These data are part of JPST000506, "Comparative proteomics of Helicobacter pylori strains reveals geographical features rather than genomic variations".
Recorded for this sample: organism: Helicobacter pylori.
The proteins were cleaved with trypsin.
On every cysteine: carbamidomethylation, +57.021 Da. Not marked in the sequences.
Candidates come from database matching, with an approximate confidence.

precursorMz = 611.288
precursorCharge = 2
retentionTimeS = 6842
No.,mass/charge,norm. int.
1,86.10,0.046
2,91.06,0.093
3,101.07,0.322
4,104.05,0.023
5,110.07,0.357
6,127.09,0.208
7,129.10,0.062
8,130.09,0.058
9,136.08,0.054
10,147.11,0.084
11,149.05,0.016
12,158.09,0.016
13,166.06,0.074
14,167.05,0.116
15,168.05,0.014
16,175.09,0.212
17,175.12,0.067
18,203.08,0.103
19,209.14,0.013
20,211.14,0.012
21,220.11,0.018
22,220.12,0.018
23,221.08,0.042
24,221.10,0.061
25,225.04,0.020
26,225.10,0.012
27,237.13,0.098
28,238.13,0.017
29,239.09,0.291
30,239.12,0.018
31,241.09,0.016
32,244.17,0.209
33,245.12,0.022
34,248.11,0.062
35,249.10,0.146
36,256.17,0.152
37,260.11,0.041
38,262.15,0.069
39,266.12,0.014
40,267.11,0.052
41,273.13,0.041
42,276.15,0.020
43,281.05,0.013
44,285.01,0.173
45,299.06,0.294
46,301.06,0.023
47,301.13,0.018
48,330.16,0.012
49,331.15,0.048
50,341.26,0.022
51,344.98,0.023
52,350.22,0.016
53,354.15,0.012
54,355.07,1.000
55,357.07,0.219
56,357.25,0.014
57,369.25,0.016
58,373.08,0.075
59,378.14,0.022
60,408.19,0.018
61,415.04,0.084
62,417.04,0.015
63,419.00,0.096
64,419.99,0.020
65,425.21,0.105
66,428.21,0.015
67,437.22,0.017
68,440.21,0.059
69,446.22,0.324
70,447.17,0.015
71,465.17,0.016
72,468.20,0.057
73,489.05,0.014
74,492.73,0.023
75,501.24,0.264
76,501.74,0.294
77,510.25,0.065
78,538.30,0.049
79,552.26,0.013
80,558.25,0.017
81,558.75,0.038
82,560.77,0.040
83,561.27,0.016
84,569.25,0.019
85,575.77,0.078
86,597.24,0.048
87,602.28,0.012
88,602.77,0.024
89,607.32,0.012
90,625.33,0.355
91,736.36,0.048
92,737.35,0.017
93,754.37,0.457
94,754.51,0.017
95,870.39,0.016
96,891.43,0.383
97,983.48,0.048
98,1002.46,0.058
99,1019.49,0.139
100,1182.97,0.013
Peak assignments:
* 175.12 = y1 +R
* 262.15 = y2 +S
* 425.21 = y3 +Y
* 538.30 = y4 +L
* 625.33 = y5 +S
* 754.37 = y6 +E
* 891.43 = y7 +H
* 446.22 = y7++
* 1019.49 = y8 +Q
* 510.25 = y8++
* 575.77 = y9++ +M
* 203.08 = b2 +AM
* 331.15 = b3 +Q
* 468.20 = b4 +H
* 597.24 = b5 +E
* 158.09 = y1-NH3
* 245.12 = y2-NH3
* 408.19 = y3-NH3
* 607.32 = y5-H2O
* 736.36 = y6-H2O
* 737.35 = y6-NH3
* 437.22 = y7-H2O++
* 1002.46 = y8-NH3
* 501.24 = y8-H2O++
* 501.74 = y8-NH3++
* 175.09 = a2
* 440.21 = a4
* 569.25 = a5
* 602.28 = prec-H2O++
* 602.77 = prec-NH3++
* 239.12 = int. HE-CO
* 249.10 = int. HE-H2O
* 260.11 = int. MQ
* 266.12 = int. QH
* 267.11 = int. HE
* 330.16 = int. ESL
* 86.10 = immonium L/I
* 101.07 = immonium Q
* 104.05 = immonium M
* 110.07 = immonium H
* 136.08 = immonium Y
Sequences that fit:
1) AMQHESLYSR, probability 99%
Modified residues: none | Formula: C51H80N16O17S | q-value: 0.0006 | Order not shown by the fragments: none